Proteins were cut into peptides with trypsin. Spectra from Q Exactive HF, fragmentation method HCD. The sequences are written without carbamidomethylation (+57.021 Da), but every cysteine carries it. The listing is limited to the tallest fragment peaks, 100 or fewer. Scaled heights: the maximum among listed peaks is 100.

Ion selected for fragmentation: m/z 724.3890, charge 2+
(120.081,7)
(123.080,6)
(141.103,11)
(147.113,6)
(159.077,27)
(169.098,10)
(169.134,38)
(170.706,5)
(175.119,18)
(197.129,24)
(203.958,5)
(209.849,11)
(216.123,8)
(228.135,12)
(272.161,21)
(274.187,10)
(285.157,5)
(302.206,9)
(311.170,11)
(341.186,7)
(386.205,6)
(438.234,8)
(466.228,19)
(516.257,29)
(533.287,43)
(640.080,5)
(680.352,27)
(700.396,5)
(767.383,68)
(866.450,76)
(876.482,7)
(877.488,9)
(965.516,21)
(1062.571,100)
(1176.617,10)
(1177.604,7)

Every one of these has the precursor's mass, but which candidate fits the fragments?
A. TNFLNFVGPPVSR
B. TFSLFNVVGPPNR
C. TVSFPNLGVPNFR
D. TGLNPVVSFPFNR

D
Matched b and y ions: 1 for A, 3 for B, 2 for C and 11 for D.

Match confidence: 99%
Ion assignments: 1062.571 (y9), 866.450 (y7), 767.383 (y6), 533.287 (y4), 169.134 (internal-PV-CO), 516.257 (y4-NH3), 680.352 (y5), 159.077 (b2), 197.129 (internal-PV), 272.161 (b3), 965.516 (y8), 466.228 (b5-NH3), 175.119 (y1), 228.135 (internal-LN), 311.170 (internal-NPV), 1176.617 (y10), 120.081 (Imm-F), 386.205 (b4), 285.157 (internal-GLN)